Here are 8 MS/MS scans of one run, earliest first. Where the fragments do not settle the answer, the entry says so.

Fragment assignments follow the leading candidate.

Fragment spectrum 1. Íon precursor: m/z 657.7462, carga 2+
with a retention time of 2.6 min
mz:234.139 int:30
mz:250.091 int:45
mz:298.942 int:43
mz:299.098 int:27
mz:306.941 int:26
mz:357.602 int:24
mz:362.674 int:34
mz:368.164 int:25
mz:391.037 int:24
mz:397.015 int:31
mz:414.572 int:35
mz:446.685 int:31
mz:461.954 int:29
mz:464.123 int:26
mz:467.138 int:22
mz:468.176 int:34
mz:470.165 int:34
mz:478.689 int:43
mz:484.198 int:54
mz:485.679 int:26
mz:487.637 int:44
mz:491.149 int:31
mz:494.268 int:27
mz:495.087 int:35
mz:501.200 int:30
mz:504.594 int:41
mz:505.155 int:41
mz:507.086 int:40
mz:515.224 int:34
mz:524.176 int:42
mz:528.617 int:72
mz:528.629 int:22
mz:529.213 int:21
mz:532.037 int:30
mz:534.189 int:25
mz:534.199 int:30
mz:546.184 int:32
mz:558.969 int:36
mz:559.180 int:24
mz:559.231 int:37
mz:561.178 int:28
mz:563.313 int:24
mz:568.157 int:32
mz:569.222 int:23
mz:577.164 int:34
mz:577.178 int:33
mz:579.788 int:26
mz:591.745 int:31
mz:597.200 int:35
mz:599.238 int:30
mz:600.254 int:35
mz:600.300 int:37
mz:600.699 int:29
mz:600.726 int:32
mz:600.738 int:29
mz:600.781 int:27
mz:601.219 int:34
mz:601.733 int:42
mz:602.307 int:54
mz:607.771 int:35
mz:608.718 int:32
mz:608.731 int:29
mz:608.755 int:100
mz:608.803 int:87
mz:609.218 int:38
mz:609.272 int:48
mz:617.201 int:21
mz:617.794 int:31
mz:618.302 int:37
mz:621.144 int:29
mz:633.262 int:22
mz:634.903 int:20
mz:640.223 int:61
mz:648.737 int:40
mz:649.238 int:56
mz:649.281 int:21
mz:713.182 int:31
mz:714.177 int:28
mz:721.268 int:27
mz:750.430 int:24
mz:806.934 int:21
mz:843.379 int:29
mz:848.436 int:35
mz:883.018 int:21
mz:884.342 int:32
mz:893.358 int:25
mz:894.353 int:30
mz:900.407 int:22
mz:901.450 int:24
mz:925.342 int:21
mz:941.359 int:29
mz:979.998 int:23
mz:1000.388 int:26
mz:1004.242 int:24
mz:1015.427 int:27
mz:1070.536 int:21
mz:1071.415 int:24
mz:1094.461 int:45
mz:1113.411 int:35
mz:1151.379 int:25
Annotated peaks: 602.307 -> y5, 884.342 -> y7 +S[Phospho]D, 941.359 -> y8 +G, 1113.411 -> y10 +DG, 600.726 -> y11^2 +S, 713.182 -> b7, 843.379 -> y8-98, 900.407 -> y9-98, 1015.427 -> y10-98, 299.098 -> b3-18, 608.755 -> p-98^2, 648.737 -> p-18^2, 649.238 -> p-17^2
Best candidate: NSDGGS[Phospho]DPETQK
ID confidence: 0.95
Share of listed intensity explained: 15%
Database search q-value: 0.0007
From protein: WW domain-binding protein 4 (WBP4, O75554)
Order not fixed by the main ion series: D3-G4, S6-D7, P8-K12

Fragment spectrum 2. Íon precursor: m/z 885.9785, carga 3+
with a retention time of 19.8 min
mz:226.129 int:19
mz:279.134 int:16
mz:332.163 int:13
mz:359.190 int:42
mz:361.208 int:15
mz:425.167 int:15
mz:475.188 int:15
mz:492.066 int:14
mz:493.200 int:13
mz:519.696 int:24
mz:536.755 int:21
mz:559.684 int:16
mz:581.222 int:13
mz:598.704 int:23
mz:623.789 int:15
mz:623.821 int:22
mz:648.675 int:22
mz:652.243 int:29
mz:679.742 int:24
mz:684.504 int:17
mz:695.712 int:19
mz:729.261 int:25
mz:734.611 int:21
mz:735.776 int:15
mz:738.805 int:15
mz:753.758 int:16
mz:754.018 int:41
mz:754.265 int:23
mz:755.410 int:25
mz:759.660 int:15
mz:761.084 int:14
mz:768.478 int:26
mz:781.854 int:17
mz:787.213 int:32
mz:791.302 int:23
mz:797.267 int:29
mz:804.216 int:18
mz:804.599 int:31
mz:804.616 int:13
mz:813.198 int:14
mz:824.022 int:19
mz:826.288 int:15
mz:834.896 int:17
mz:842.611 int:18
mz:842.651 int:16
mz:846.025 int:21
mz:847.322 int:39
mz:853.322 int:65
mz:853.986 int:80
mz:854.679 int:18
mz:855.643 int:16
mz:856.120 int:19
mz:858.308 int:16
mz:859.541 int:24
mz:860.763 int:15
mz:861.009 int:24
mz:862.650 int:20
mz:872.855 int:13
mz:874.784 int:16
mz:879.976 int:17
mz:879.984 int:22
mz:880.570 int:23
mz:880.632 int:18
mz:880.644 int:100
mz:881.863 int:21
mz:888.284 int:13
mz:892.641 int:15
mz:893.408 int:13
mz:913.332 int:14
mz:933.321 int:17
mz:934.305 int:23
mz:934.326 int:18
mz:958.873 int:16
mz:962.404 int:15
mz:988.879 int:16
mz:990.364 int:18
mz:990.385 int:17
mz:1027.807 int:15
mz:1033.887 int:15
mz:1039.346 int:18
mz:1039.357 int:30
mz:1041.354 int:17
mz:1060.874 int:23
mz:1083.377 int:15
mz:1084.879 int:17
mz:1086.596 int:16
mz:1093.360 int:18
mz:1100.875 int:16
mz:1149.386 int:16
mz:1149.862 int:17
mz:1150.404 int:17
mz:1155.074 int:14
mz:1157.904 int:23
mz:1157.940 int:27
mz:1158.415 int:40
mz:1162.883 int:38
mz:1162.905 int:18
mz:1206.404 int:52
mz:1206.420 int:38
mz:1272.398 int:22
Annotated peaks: 359.190 -> y3 +PDK, 933.321 -> y14^2, 1039.357 -> y16^2 +PD, 1162.883 -> y18^2 +C[Carbamidomethyl]S, 1206.404 -> y19^2 +S, 804.599 -> y19^3, 332.163 -> b3 +IMS, 791.302 -> b7, 1149.386 -> b18^2, 990.364 -> y16-98^2, 1033.887 -> y17-98^2, 1206.420 -> b20-98^2, 853.322 -> p-98^3, 879.976 -> p-18^3
Best candidate: IMSC[Carbamidomethyl]SPDTQC[Carbamidomethyl]S[Phospho]RDHS[Phospho]MEDPDK
ID confidence: 0.65
Competing matches: IMSC[Carbamidomethyl]SPDT[Phospho]QC[Carbamidomethyl]SRDHS[Phospho]MEDPDK (confidence 0.15); IMSC[Carbamidomethyl]SPDT[Phospho]QC[Carbamidomethyl]S[Phospho]RDHSMEDPDK (confidence 0.10)
Positional isomers that this scan does not fully resolve.
From protein: (E3-independent) E2 ubiquitin-conjugating enzyme (UBE2O, Q9C0C9)

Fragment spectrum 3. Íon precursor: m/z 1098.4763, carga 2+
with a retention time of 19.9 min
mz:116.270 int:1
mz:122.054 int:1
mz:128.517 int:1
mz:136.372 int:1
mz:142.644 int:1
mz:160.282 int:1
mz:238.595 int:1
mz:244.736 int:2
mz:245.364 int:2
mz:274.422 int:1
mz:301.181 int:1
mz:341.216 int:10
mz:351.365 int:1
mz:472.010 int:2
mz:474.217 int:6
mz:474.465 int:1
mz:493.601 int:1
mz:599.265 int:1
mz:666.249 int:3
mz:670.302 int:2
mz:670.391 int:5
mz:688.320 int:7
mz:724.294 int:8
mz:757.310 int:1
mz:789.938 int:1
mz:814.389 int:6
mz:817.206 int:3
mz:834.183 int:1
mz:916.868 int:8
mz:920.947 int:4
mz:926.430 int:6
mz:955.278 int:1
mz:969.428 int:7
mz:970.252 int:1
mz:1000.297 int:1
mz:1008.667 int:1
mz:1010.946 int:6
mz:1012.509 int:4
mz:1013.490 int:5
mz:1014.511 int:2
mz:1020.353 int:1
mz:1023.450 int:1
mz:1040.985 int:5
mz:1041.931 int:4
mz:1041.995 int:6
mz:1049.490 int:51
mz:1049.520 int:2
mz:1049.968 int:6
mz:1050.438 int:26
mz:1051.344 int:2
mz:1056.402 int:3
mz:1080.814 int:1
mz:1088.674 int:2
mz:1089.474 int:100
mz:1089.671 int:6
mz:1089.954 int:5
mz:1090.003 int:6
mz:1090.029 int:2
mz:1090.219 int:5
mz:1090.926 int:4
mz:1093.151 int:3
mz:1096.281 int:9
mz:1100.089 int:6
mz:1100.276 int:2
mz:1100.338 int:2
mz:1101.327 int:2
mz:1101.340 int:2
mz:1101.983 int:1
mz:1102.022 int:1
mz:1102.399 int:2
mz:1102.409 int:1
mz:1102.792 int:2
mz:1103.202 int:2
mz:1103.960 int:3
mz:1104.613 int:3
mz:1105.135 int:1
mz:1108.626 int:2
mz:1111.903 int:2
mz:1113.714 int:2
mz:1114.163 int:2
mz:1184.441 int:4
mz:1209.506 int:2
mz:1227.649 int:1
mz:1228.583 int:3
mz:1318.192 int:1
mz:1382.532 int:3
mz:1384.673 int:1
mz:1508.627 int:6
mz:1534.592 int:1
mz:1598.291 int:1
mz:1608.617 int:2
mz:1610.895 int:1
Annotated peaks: 1012.509 -> y9, 1508.627 -> y13, 969.428 -> y18^2, 688.320 -> b7, 1056.402 -> b10 +SNS[Phospho], 1184.441 -> b11 +Q, 1382.532 -> b13 +PT, 670.302 -> b7-18, 1608.617 -> b15-17, 916.868 -> b17-17^2, 1049.490 -> p-98^2, 1089.474 -> p-18^2, 1089.954 -> p-17^2
Best candidate: EESGVSVSNS[Phospho]QPTNESHSIK
ID confidence: 0.60
Competing matches: EESGVSVS[Phospho]NSQPTNESHSIK (confidence 0.15); something else (confidence 0.25)
Positional isomers that this scan does not fully resolve.

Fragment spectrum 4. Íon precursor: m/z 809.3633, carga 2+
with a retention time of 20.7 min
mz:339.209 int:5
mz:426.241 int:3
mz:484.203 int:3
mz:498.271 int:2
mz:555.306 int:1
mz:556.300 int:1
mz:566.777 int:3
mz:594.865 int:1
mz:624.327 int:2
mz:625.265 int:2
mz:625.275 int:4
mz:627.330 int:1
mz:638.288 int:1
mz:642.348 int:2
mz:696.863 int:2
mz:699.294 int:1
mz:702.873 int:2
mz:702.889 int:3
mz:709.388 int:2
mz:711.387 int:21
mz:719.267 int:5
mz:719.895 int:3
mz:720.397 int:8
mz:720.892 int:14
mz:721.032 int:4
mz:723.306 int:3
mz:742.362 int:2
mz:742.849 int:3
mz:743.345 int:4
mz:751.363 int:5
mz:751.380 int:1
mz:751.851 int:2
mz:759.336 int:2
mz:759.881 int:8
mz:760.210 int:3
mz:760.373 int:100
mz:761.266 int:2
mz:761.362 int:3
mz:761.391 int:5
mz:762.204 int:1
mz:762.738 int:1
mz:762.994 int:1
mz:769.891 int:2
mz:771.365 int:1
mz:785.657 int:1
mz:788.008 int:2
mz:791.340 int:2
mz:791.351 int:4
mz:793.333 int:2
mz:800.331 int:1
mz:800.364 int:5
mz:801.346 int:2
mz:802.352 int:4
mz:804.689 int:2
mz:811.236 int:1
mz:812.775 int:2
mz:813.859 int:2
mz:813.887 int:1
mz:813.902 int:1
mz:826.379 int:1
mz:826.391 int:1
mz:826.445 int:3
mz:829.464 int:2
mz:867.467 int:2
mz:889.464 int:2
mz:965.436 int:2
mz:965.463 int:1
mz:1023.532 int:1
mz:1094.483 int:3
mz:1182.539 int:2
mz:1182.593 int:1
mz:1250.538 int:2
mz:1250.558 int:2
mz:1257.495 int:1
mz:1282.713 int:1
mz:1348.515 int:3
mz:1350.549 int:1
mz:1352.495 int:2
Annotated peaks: 498.271 -> y4, 555.306 -> y5 +G, 826.445 -> y8 +LAS, 1094.483 -> y10 +TS[Phospho], 1348.515 -> y12 +S[Phospho]S, 625.275 -> b5, 1257.495 -> b11, 624.327 -> y6-18, 1250.558 -> y12-98, 339.209 -> b3-98, 426.241 -> b4-98, 965.436 -> b9-98, 760.373 -> p-98^2, 800.364 -> p-18^2
Best candidate: RLS[Phospho]STS[Phospho]LASGHSVR
ID confidence: 0.55
Competing matches: RLSS[Phospho]TS[Phospho]LASGHSVR (confidence 0.15); RLS[Phospho]STSLAS[Phospho]GHSVR (confidence 0.15); RLSS[Phospho]TSLAS[Phospho]GHSVR (confidence 0.05)
Positional isomers that this scan does not fully resolve.
From protein: Serine/threonine-protein kinase D2 (PRKD2, Q9BZL6)

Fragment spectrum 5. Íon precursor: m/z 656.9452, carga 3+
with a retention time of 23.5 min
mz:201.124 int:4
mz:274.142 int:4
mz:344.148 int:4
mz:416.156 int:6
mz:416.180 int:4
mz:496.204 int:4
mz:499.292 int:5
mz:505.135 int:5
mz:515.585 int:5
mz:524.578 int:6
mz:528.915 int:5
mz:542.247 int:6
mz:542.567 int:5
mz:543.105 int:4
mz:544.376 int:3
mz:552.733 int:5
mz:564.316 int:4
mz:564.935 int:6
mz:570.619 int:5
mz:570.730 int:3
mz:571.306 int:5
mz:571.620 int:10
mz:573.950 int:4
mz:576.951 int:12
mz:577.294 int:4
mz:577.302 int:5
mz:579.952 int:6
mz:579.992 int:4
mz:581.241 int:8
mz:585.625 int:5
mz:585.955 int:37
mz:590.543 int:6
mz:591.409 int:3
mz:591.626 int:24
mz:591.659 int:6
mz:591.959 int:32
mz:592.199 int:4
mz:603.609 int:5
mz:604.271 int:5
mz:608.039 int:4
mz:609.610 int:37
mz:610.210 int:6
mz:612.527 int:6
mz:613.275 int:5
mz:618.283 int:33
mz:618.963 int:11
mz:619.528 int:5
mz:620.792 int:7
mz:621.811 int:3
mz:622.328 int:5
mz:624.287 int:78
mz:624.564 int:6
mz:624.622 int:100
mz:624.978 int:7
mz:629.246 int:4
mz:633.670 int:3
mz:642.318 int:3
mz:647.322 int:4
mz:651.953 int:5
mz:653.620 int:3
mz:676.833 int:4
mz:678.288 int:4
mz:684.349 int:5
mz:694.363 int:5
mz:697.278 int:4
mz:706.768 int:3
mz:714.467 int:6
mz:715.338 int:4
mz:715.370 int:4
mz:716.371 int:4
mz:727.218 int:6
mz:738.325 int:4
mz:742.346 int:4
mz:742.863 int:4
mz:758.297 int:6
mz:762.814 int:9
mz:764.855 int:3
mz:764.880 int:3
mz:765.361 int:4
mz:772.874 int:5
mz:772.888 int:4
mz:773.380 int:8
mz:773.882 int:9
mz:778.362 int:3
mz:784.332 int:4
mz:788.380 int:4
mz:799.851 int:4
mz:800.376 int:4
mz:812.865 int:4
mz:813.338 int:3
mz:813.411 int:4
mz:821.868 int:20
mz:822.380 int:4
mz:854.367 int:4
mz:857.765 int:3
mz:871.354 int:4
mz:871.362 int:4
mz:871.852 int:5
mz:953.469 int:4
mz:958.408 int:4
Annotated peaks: 958.408 -> y8, 621.811 -> y10^2 +RK, 762.814 -> y12^2 +S[Phospho]D, 813.338 -> y13^2 +T, 542.567 -> y13^3, 344.148 -> b3 +DLD, 727.218 -> b6 +TS[Phospho]D, 570.730 -> b9^2 +RKE, 821.868 -> y14-98^2, 629.246 -> b6-98, 201.124 -> a2, 624.287 -> p-98^3, 624.622 -> p-98^3+i
Best candidate: DLDTS[Phospho]DRKEDVLS[Phospho]TSK
ID confidence: 0.50
Competing matches: DLDTS[Phospho]DRKEDVLSTS[Phospho]K (confidence 0.15); DLDT[Phospho]SDRKEDVLS[Phospho]TSK (confidence 0.10); DLDTS[Phospho]DRKEDVLST[Phospho]SK (confidence 0.10); something else (confidence 0.15)
Positional isomers that this scan does not fully resolve.

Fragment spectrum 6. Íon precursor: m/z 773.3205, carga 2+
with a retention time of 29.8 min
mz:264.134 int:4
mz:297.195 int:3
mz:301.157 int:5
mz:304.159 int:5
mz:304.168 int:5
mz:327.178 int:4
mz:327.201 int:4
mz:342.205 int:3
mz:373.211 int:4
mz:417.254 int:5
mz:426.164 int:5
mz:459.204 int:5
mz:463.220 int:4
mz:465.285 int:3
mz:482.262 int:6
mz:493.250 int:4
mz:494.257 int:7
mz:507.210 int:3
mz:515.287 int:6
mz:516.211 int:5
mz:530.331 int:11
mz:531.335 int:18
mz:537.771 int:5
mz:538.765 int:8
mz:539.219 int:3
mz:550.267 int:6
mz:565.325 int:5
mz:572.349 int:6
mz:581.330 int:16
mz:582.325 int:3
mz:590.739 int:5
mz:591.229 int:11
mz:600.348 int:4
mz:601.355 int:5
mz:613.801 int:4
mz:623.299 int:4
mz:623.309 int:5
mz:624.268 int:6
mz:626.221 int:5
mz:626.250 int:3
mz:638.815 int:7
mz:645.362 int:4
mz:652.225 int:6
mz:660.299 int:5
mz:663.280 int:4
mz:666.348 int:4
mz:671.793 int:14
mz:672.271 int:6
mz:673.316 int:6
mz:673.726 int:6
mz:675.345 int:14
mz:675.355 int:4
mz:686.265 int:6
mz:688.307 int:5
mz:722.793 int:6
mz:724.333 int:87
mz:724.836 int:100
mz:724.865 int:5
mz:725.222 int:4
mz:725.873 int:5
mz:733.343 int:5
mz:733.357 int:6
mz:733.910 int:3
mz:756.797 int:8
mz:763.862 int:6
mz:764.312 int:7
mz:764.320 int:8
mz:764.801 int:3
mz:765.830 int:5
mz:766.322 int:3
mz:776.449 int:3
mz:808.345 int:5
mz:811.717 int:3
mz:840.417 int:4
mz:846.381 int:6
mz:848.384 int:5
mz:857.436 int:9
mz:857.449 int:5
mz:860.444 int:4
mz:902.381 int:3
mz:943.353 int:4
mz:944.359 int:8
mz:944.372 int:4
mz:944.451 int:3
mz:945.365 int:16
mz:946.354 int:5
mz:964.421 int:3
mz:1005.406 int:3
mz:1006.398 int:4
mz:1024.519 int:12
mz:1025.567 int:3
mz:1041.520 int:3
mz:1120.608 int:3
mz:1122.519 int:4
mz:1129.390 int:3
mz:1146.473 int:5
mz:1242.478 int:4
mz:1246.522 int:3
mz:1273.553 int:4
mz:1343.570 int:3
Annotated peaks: 304.159 -> y2 +ER, 530.331 -> y4 +IL, 645.362 -> y5 +D, 857.436 -> y7 +PD, 722.793 -> y11^2, 1129.390 -> b9, 1242.478 -> b10 +L, 686.265 -> b11^2 +E, 840.417 -> y7-17, 327.178 -> b3-98, 591.229 -> b5-98, 516.211 -> b9-98^2, 1273.553 -> b11-98, 724.333 -> p-98^2, 764.312 -> p-18^2, 764.801 -> p-17^2, 724.836 -> p-98^2+i
Best candidate: TRS[Phospho]PS[Phospho]PDDILER
ID confidence: 0.50
Competing matches: T[Phospho]RS[Phospho]PSPDDILER (confidence 0.35); T[Phospho]RSPS[Phospho]PDDILER (confidence 0.10)
Positional isomers that this scan does not fully resolve.
From protein: Serine/threonine-protein kinase PRP4 homolog (PRP4K, Q13523)

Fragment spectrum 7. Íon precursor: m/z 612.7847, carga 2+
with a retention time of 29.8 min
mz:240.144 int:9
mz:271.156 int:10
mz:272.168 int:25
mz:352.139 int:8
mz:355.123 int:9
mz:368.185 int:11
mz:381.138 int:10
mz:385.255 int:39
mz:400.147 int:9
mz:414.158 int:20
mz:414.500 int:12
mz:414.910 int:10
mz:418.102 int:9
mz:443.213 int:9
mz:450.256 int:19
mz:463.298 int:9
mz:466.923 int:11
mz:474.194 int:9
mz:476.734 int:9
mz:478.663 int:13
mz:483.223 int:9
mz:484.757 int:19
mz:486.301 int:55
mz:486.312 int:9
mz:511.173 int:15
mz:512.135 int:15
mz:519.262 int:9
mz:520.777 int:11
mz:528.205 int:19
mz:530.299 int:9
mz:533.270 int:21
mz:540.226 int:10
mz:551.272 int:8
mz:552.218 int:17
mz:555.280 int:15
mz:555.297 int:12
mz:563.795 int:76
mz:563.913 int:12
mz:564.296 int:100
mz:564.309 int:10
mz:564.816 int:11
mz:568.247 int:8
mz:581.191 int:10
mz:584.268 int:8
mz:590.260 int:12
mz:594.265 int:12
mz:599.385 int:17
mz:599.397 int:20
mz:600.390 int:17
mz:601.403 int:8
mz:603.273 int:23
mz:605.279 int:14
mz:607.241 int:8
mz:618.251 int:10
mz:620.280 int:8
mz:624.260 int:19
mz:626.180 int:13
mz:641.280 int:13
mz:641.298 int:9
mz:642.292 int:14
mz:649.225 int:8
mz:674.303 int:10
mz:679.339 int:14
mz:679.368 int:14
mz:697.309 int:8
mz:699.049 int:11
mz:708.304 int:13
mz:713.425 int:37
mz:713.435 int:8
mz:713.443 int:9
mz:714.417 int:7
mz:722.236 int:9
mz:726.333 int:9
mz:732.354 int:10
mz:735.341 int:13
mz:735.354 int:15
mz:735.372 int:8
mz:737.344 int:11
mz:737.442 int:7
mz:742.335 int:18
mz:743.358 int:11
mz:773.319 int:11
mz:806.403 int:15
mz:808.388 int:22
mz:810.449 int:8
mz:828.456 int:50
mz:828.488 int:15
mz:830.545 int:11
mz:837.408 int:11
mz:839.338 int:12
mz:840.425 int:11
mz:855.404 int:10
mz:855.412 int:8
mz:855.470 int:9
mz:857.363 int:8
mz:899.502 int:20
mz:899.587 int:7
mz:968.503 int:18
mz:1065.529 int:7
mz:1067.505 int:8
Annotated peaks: 272.168 -> y2 +PR, 385.255 -> y3 +L, 486.301 -> y4 +T, 599.385 -> y5 +L, 713.435 -> y6 +N, 828.456 -> y7 +D, 899.502 -> y8 +A, 450.256 -> y8^2, 512.135 -> b5, 626.180 -> b6 +N, 810.449 -> y7-18, 968.503 -> y9-98, 484.757 -> y9-98^2, 414.158 -> b5-98, 528.205 -> b6-98, 641.298 -> b7-98, 722.236 -> b7-17, 742.335 -> b8-98, 855.412 -> b9-98, 563.795 -> p-98^2, 564.296 -> p-98^2+i
Best candidate: SAS[Phospho]ADNLTLPR
ID confidence: 0.60
Competing matches: S[Phospho]ASADNLTLPR (confidence 0.40)
Positional isomers that this scan does not fully resolve.
From protein: Cyclin-Y (CCNY, Q8ND76)

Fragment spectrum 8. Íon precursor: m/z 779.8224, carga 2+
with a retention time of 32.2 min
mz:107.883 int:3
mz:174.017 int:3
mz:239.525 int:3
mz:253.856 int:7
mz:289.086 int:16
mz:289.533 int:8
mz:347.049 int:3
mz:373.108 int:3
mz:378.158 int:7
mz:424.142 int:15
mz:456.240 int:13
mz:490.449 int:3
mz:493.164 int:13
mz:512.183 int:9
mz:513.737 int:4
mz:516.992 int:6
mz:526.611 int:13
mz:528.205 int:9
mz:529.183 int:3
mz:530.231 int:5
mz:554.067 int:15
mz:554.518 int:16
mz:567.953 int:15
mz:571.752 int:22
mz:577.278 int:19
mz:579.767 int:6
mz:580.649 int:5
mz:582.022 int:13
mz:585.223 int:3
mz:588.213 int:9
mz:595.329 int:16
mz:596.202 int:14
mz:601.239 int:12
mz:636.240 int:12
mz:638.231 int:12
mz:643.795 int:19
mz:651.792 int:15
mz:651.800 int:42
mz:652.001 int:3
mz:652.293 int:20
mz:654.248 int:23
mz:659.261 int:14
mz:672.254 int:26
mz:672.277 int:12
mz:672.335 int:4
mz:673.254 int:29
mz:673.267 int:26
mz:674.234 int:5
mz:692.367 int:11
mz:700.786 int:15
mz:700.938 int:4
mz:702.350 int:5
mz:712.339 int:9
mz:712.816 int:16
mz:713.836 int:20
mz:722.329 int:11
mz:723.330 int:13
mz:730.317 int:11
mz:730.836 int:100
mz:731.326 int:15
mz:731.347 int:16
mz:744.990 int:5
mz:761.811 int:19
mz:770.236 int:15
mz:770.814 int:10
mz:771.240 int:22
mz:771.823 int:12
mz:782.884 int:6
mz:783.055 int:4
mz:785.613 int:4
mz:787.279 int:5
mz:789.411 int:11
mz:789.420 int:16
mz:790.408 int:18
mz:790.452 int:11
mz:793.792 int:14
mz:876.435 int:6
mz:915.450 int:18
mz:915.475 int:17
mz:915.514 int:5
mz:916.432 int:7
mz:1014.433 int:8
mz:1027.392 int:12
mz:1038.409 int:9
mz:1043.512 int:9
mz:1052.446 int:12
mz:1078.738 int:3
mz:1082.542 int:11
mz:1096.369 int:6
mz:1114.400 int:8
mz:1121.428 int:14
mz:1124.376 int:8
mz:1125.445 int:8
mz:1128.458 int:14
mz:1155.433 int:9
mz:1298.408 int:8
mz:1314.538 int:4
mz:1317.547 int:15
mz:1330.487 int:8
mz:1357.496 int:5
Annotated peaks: 692.367 -> y5, 789.411 -> y6 +P, 700.786 -> y12^2, 770.236 -> b8, 1124.376 -> b11 +PPC[Carbamidomethyl], 915.450 -> y8-98, 1043.512 -> y9-98, 579.767 -> y10-98^2, 651.800 -> y12-98^2, 528.205 -> b6-18, 529.183 -> b6-17, 585.223 -> b7-18, 672.254 -> b8-98, 730.836 -> p-98^2, 770.814 -> p-18^2
Best candidate: ASSGDQGS[Phospho]PPC[Carbamidomethyl]FLR
ID confidence: 0.90
Competing matches: ASS[Phospho]GDQGSPPC[Carbamidomethyl]FLR (confidence 0.10)
Positional isomers that this scan does not fully resolve.
Share of listed intensity explained: 23%
From protein: Obscurin-like protein 1 (OBSL1, O75147)
Order not fixed by the main ion series: A1-S2, S3-S8, P10-C11, F12-R14

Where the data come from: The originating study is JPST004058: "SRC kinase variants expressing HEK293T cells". The sample originates from Homo sapiens. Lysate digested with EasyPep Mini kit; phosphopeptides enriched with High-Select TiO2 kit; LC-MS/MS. Conditions of this sample: strain: HEK293T; material: cell lysate; extract: TiO2 phosphopeptide enrichment. enzyme=trypsin.